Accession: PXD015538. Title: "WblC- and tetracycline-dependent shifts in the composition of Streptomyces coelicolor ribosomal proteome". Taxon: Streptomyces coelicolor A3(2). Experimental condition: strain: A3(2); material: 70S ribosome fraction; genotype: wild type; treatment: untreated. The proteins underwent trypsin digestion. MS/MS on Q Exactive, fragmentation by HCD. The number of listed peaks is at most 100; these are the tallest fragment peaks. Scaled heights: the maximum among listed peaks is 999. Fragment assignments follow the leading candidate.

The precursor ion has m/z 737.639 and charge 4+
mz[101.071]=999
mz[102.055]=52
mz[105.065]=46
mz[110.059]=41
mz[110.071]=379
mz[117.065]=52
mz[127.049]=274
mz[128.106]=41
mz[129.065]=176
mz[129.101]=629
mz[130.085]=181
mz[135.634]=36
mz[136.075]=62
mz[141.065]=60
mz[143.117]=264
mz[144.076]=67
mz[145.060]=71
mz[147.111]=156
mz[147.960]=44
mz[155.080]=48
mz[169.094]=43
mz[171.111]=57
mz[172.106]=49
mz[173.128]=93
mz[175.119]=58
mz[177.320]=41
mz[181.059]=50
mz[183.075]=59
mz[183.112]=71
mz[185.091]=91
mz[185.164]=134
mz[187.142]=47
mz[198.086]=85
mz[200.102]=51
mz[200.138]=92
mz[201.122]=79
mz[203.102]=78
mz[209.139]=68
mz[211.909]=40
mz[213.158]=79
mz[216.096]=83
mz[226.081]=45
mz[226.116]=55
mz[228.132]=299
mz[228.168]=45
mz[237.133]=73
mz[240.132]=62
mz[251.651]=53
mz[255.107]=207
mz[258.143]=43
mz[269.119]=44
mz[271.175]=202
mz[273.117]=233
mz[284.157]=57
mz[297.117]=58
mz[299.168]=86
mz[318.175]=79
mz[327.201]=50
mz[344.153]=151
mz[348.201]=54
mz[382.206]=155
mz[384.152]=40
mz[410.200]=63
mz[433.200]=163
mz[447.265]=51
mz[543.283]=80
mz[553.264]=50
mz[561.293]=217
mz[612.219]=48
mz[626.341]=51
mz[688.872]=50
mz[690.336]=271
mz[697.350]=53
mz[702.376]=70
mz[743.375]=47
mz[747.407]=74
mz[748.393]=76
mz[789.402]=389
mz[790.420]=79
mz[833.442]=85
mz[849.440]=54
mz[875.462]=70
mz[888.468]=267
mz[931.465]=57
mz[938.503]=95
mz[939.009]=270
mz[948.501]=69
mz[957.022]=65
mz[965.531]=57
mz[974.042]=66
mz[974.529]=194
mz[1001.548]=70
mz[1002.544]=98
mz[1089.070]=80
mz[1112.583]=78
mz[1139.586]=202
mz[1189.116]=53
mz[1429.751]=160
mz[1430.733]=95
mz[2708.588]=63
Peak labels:
147.111: y1 +K
318.175: y3 +GN
433.200: y4 +D
561.293: y5 +K
690.336: y6 +E
789.402: y7 +V
888.468: y8 +V
1001.548: y9 +L
1429.751: y13
833.442: y15++ +HV
938.503: y17++ +PI
1089.070: y20++ +TEA
1139.586: y21++ +T
145.060: b2 +GS
273.117: b3 +Q
344.153: b4 +A
129.101: y1-H2O
130.085: y1-NH3
543.283: y5-H2O
1112.583: y10-NH3
127.049: b2-H2O
255.107: b3-H2O
384.152: b5-NH3
553.264: b7-H2O
117.065: a2
228.132: internal-GGI
299.168: internal-AGGI
327.201: internal-GGIV
348.201: internal-PIH
447.265: internal-PIHV
101.071: immonium Q
102.055: immonium E
110.071: immonium H
Call: GSQAGGIVTTEAPIHVSNVQLVVEKDGNK, probability 0.99
Chemical formula: C126H211N37O44; Matched intensity: 55%; Backbone bonds with an ion: 16 of 28